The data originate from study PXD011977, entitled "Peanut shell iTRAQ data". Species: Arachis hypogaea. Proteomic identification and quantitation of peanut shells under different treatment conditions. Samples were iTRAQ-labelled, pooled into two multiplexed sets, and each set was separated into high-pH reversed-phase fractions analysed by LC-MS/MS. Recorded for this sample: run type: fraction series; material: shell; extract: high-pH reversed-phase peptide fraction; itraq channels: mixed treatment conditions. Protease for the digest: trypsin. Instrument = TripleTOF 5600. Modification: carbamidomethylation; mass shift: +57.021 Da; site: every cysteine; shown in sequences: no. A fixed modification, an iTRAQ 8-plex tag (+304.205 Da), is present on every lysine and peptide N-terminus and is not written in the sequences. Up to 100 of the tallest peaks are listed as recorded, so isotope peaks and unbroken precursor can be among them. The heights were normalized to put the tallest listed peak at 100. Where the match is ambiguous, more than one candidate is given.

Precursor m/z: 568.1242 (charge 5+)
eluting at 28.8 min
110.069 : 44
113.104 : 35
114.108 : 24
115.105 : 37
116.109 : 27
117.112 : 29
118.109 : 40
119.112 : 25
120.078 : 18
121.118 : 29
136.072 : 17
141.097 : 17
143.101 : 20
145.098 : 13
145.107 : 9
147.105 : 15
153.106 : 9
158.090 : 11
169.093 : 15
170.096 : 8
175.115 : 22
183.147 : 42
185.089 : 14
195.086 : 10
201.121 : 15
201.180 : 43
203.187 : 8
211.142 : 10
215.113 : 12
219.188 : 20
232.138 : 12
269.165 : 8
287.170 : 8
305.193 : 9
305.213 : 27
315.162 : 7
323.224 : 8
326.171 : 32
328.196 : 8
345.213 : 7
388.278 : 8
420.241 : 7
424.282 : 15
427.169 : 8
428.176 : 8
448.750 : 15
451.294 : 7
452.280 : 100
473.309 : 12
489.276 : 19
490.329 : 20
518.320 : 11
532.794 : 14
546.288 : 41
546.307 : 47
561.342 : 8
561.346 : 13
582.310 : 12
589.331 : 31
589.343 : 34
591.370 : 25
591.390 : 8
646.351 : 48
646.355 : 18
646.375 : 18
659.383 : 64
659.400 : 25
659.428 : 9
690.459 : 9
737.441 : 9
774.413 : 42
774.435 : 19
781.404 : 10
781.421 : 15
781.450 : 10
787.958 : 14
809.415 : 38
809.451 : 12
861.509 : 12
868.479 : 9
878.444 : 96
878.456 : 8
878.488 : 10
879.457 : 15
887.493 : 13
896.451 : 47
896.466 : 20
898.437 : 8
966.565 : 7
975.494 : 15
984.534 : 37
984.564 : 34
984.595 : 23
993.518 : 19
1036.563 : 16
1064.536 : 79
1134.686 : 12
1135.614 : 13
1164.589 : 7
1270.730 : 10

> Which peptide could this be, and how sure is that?
1) FHGYSPAVVTGKPIDLGGSLGR | 99%

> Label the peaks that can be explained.
immonium H at 110.069; reporter at 113.104; reporter at 114.108; reporter at 115.105; reporter at 116.109; reporter at 117.112; reporter at 118.109; reporter at 119.112; reporter at 121.118; y1-NH3 at 158.090; y1 at 175.115; int PI-CO at 183.147; int HG at 195.086; int VT at 201.121; int PI at 211.142; y2-NH3 at 215.113; y2 at 232.138; intact tag at 305.213; int PID at 326.171; y3-NH3 at 328.196; a1 at 424.282; b1 at 452.280; y5 at 489.276; int GK at 490.329; y6 at 546.307; a2 at 561.346; b8 2+ at 582.310; b2 at 589.343; b3 at 646.355; y7 at 659.383; y12 2+ at 737.441; y8 at 774.413; y13 2+ at 787.958; b4 at 809.415; b5-H2O at 878.444; y9 at 887.493; b5 at 896.451; b13-H2O 2+ at 966.565; b6-H2O at 975.494; y10 at 984.534; b6 at 993.518; b7 at 1064.536

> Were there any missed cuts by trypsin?
No site was missed.

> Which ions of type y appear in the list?
y1, y2, y5, y6, y7, y8, y9, y10, y12 and y13.